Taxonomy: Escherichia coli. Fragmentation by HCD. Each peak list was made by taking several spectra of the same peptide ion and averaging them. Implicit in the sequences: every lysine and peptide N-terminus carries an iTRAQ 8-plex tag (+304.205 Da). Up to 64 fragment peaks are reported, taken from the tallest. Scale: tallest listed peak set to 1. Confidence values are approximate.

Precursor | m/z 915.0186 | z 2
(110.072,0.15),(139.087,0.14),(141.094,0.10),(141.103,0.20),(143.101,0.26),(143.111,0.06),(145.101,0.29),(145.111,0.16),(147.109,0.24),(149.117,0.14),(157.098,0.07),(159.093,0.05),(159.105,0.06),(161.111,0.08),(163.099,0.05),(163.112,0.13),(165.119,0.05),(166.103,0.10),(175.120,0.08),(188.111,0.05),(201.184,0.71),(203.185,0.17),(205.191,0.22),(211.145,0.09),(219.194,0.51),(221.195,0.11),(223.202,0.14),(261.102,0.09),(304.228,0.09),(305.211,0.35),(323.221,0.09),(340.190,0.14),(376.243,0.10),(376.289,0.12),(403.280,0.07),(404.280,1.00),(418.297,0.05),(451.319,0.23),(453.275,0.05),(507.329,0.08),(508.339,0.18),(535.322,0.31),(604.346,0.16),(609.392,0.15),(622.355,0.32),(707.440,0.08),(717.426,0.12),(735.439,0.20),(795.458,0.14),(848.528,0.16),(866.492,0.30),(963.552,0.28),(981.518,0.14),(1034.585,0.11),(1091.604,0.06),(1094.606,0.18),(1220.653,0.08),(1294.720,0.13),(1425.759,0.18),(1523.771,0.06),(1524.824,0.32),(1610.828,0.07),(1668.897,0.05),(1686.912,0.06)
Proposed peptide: VMSILDAGETGK (secure)
Chemical formula: C65[13C]14H137N19[15N]2O25S; Share of listed intensity explained: 47%; Cleavages seen: 11 of 11; Protein: Hydroxylamine reductase (hcp, P75825); Species: Escherichia coli; Residues whose order the peaks leave open: none
Peak assignments: b1 404.280, cleaved tag 305.211, b3 622.355, b2 535.322, y6 866.492, b6 963.552, y1 451.319, b4 735.439, y11 1425.759, y8 1094.606, y2 508.339, y9^2+ 604.346, b5 848.528, y3 609.392, y7 981.518, y5 795.458, y10 1294.720, a1 376.289, b4-H2O 717.426, b7 1034.585, a4 707.440, a2 507.329, b9 1220.653, b8 1091.604